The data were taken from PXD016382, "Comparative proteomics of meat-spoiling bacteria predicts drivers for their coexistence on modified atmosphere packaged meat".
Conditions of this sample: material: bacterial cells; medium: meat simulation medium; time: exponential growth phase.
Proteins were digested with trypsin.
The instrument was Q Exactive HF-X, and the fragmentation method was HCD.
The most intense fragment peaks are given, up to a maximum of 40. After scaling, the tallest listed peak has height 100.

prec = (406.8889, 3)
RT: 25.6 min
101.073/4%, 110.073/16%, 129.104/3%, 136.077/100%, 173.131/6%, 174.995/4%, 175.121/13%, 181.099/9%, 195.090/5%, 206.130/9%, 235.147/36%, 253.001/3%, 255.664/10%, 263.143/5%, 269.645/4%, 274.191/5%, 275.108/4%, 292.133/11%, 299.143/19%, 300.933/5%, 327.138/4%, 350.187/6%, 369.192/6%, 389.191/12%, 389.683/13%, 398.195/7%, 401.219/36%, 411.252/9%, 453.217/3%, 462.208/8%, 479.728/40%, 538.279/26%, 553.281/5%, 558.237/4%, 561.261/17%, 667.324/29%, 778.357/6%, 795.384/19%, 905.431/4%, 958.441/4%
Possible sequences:
* IGHANTDVHVR | 0.80
Matched peaks: Imm-H 110.073, y1 175.121, y3 2+ 206.130, y4 2+ 255.664, y2 274.191, y9 3+ 350.187, y10 3+ 369.192, y3 411.252, y10 2+ 553.281